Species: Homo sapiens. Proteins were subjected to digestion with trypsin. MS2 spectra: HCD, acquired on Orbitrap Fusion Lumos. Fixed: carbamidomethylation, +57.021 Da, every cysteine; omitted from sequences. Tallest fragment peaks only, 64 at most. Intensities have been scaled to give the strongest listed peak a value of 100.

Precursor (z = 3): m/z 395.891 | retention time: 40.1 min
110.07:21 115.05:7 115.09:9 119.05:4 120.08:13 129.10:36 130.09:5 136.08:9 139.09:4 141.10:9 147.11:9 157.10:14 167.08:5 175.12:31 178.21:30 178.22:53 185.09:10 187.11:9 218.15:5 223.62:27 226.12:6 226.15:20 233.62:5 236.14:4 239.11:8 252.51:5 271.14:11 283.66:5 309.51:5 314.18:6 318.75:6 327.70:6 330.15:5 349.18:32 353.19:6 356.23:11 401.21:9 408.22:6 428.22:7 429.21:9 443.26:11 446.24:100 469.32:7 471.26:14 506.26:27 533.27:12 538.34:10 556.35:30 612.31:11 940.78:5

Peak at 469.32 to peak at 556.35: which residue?
The gap amounts to 87.03; the matching residue is serine (S) at residue mass 87.03.

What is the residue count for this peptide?
It has 10 residues.

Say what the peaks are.
175.12: y(1); 349.18: y(3); 446.24: y(4); 223.62: y(4)^2; 533.27: y(5); 356.23: b(2); 469.32: b(3); 556.35: b(4); 428.22: y(4)-H2O; 429.21: y(4)-NH3; 612.31: y(6)-H2O; 226.15: b(3)-H2O^2; 538.34: b(4)-H2O; 157.10: internal SP-CO; 167.08: internal SP-H2O; 185.09: internal SP; 443.26: internal K(gg)LS

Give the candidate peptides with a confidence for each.
* LK(gg)LSPSPSSR: 0.99